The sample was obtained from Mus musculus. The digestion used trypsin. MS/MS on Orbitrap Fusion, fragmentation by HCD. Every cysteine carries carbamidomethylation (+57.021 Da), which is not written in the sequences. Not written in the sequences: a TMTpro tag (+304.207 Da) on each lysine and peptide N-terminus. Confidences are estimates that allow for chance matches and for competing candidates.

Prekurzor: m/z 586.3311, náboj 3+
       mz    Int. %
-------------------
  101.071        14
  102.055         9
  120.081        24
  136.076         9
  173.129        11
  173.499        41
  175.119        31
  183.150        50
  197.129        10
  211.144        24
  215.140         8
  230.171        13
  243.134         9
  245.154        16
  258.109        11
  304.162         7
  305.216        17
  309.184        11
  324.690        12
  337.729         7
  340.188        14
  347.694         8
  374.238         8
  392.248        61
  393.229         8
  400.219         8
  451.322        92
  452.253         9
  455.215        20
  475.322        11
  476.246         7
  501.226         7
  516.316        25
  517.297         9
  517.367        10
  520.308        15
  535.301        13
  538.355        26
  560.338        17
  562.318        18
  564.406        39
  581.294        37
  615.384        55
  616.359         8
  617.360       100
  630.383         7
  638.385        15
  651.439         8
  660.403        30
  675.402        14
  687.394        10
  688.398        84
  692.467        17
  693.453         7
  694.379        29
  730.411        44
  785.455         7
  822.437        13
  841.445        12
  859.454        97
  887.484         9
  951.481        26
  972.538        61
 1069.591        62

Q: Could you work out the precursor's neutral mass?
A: By the relation M = (m/z − 1.00728) × 3, M is 1755.971 Da.

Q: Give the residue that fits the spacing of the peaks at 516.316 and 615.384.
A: A gap of 99.068 fits valine (V), residue mass 99.068.

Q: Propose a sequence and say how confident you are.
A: SPAGAPLEDVVIER (0.99)

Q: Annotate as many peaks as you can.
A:
102.055 → imm. E
175.119 → y1
183.150 → PL-CO internal
211.144 → PL internal
215.140 → LE-CO internal
243.134 → LE internal
304.162 → y2
305.216 → intact tag
340.188 → PLE internal
392.248 → b1
400.219 → y3-NH3
455.215 → PLED internal
516.316 → y4
535.301 → y9²⁺
560.338 → b3
615.384 → y5
617.360 → b4
660.403 → a5
688.398 → b5
730.411 → y6
785.455 → b6
841.445 → y7-H2O
859.454 → y7
972.538 → y8
1069.591 → y9